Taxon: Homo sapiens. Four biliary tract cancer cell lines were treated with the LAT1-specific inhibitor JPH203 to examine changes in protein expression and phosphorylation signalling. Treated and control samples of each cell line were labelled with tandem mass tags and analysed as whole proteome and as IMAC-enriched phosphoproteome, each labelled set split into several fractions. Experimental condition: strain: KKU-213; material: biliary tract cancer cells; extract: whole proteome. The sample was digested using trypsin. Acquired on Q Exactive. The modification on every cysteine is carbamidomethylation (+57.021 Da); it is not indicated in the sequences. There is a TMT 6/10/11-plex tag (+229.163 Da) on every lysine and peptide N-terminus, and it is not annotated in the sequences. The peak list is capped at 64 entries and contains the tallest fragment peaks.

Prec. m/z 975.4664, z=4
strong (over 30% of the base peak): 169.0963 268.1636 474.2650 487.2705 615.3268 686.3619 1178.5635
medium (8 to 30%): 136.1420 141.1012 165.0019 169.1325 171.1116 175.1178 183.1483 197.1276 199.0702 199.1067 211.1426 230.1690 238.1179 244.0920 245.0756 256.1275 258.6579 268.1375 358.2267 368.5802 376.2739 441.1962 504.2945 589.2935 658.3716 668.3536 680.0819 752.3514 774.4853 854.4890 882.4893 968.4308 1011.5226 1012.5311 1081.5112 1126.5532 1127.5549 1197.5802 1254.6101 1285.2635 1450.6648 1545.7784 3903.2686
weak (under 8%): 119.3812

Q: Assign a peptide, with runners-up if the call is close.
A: QEQAPVEDAGPTGANEDDSDVPAVVPLSEYDAVER
Estimated probability: 0.99

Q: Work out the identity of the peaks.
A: 141.1012 [internal AP-CO], 169.0963 [internal AP], 169.1325 [internal PV-CO], 171.1116 [internal AV], 175.1178 [y1], 183.1483 [internal PL-CO], 197.1276 [internal PV], 199.1067 [internal PT], 211.1426 [internal PL], 230.1690 [whole tag], 238.1179 [internal GPT-H2O], 244.0920 [internal NE], 245.0756 [internal ED], 256.1275 [internal GPT], 268.1636 [internal APV], 358.2267 [b1], 441.1962 [y7^2], 474.2650 [y4], 487.2705 [b2], 589.2935 [y5], 615.3268 [b3], 658.3716 [a4], 668.3536 [b4-H2O], 686.3619 [b4], 752.3514 [y6], 854.4890 [a6], 882.4893 [b6], 968.4308 [y8], 1011.5226 [b7], 1012.5311 [b7 iso1], 1081.5112 [y9], 1126.5532 [b8], 1127.5549 [b8 iso1], 1178.5635 [y10], 1197.5802 [b9], 1254.6101 [b10]

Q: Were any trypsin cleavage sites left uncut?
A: The peptide contains none.

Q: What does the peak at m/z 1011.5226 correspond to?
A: That's b7 at m/z 1011.5226, in other words the first 7 residues (QEQAPVE), charge 1+.